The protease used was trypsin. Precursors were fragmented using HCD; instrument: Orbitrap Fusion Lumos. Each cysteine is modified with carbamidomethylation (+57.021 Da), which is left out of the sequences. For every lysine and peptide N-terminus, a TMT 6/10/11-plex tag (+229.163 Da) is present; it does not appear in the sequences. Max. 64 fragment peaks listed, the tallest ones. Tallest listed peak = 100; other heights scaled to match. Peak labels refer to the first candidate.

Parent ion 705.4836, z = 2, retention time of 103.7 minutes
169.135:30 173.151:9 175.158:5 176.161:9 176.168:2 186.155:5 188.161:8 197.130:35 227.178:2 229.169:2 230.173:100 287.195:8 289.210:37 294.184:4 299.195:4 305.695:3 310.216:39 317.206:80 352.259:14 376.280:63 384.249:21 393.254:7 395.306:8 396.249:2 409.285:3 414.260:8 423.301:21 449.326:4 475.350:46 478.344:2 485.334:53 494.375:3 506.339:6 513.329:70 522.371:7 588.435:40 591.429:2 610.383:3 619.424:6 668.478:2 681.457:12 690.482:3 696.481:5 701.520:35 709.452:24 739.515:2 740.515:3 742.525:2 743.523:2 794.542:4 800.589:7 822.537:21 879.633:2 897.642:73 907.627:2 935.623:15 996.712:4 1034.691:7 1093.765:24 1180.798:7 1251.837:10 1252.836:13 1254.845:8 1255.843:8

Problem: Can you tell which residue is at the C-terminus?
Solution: It is lysine (K).

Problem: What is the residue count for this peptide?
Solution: 9 residues.

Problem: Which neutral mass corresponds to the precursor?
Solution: Neutral mass: 1408.953 Da; formula: (m/z − 1.00728) × 2.

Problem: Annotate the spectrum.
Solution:
  376.28 y1 +K
  475.35 y2 +V
  588.44 y3 +L
  701.52 y4 +L
  800.59 y5 +V
  897.64 y6 +P
  449.33 y6 2+
  996.71 y7 +V
  1093.77 y8 +P
  317.21 b1 +S
  414.26 b2 +P
  513.33 b3 +V
  610.38 b4 +P
  709.45 b5 +V
  822.54 b6 +L
  935.62 b7 +L
  1034.69 b8 +V
  396.25 b2-H2O
  289.21 a1
  485.33 a3
  681.46 a5
  794.54 a6
  907.63 a7
  696.48 prec-H2O 2+
  169.14 int PV-CO
  197.13 int PV
  227.18 int LL
  294.18 int PVP
  310.22 int PVL
  393.25 int PVPV
  409.29 int VPVL
  423.30 int PVLL
  506.34 int PVPVL
  522.37 int PVLLV
  619.42 int PVPVLL
  230.17 cleaved tag

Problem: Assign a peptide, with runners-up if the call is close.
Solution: SPVPVLLVK
How sure: high, 99%
Next best: none

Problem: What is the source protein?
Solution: UspA domain protein (Dhaf_0384, B8G1S8), residues 134 to 142.

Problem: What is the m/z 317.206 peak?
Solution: The peak at m/z 317.206 is the ion b1, which here means the first residue (S), charge 1+.

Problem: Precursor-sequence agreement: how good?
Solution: Calc. m/z 705.4784, error +7.3 ppm.

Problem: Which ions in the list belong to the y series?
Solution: y1, y2, y3, y4, y5, y6, y7 and y8.